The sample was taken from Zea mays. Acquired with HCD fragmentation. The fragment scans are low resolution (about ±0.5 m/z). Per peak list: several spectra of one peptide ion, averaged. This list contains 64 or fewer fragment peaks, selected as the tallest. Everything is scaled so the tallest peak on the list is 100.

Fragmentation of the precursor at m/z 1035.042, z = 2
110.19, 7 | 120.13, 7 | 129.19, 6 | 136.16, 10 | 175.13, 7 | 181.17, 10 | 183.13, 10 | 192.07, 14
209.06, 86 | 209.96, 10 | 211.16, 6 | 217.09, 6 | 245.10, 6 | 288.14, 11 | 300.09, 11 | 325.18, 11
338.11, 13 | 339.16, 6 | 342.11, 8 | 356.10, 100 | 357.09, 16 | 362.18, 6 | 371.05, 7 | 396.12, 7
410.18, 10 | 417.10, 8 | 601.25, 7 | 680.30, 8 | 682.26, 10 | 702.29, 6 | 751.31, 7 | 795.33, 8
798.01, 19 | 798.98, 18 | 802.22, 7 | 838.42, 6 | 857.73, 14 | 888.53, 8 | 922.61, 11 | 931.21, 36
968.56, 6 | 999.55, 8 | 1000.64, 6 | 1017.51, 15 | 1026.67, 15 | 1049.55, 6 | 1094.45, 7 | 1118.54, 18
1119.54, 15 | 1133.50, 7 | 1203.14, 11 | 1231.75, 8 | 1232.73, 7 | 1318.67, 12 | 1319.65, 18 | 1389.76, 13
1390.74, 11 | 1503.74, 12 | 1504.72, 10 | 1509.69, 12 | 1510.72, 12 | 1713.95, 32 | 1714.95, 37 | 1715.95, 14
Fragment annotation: y1+ (175.13), y2+ (288.14), y3+ (417.10), y5+ (601.25), y6+ (702.29), y9+ (1017.51), y10+ (1118.54), y11+ (1231.75), y12+ (1318.67), y13+ (1389.76), y14+ (1503.74), y16+ (1713.95), y16++ (857.73), y17++ (931.21), b2+ (209.06), b3+ (356.10), b6+ (680.30), b7+ (751.31), b8+ (838.42), b2-NH3+ (192.07), b3-H2O+ (338.11), a2+ (181.17), imm H (110.19), imm F (120.13), b3+ iso1 (357.09), y10+ iso1 (1119.54), y11+ iso1 (1232.73), y13+ iso1 (1390.74), y14+ iso1 (1504.72), y16+ iso1 (1714.95)
Hits:
  AHFPINASITNSNTAIEIR [0.99]
Chemical formula: C90H145N27O29 | Share of listed intensity explained: 63% | Bonds covered: 13 of 18